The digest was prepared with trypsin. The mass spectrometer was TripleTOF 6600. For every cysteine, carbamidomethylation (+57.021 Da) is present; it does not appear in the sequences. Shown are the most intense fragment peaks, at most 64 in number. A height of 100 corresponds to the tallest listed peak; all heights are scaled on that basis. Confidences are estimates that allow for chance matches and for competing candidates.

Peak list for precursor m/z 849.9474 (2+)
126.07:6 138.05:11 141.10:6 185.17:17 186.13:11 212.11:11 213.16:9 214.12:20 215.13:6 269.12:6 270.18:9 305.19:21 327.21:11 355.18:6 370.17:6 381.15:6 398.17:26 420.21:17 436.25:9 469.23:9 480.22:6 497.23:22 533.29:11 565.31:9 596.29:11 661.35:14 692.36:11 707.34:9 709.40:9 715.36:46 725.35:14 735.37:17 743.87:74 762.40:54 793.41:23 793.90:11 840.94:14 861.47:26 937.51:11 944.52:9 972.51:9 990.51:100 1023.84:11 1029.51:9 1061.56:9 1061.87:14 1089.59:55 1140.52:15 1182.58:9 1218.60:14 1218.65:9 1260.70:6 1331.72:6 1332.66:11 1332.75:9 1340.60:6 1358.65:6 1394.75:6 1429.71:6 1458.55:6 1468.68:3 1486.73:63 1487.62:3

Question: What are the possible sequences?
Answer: {"IVGPNEVEVTQLDGTK": "secure"}

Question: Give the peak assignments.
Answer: a2 185.17; b2 213.16; b3 270.18; y3 305.19; internal GPNE 398.17; y4 420.21; y5 533.29; y6 661.35; b7-NH3 692.36; b7 709.40; y13(2+) 715.36; y14-NH3(2+) 735.37; y14(2+) 743.87; y7 762.40; y15(2+) 793.41; prec-H2O(2+) 840.94; y8 861.47; b9 937.51; y9-H2O 972.51; y9 990.51; y10 1089.59; y12 1332.66; y13 1429.71; y14 1486.73